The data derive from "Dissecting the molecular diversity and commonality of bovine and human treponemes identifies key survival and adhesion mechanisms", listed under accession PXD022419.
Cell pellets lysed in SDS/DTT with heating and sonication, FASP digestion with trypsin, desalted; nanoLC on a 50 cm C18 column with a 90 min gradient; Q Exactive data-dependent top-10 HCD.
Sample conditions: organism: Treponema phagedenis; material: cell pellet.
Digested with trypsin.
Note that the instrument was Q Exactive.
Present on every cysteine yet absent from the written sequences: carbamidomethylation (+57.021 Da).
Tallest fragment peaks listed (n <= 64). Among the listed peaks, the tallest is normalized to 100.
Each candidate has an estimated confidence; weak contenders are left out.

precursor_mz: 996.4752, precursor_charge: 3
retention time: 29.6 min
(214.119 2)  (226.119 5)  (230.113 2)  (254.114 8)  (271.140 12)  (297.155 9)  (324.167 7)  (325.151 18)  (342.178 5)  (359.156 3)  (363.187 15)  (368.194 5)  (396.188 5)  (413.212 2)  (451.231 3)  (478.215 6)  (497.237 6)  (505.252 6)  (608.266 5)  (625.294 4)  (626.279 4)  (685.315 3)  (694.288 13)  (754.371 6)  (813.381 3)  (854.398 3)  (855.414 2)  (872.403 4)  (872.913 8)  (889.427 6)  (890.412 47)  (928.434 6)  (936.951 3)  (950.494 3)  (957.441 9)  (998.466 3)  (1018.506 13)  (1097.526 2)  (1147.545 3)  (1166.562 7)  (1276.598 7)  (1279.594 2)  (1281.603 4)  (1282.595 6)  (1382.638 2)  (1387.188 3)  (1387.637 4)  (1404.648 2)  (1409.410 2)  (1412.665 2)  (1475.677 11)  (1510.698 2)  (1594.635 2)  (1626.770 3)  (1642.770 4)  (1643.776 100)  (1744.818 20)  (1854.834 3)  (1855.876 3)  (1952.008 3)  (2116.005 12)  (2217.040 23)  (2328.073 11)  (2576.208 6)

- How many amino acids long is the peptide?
  It has 29 residues.

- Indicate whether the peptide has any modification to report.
  Yes, report deamidation on N26.

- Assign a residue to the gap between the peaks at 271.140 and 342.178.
  The match is alanine (A): gap 71.038, residue mass 71.037.

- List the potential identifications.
  1. QAAAATEQTGSVQTPAAQEEKPVSEN[Deamidated]SEK	0.99

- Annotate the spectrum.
  363.187	y3
478.215	y4
694.288	y6
890.412	y8
1018.506	y9
1147.545	y10
1276.598	y11
1404.648	y12
1475.677	y13
1643.776	y15
1744.818	y16
872.913	y16 2+
936.951	y17 2+
2116.005	y20
2217.040	y21
271.140	b3
342.178	b4
413.212	b5
872.403	b9
1387.637	y12-NH3
1626.770	y15-NH3
813.381	y15-H2O 2+
1855.876	y17-NH3
928.434	y17-NH3 2+
2328.073	y22-NH3
1279.594	y24-NH3 2+
254.114	b3-NH3
324.167	b4-H2O
325.151	b4-NH3
396.188	b5-NH3
497.237	b6-NH3
625.294	b7-H2O
626.279	b7-NH3
854.398	b9-H2O
998.466	b11-H2O
1097.526	b12-H2O
214.119	int(AAA)
230.113	int(QT)
359.156	int(TEQ)
368.194	int(PAAQ)

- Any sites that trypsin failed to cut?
  No, none.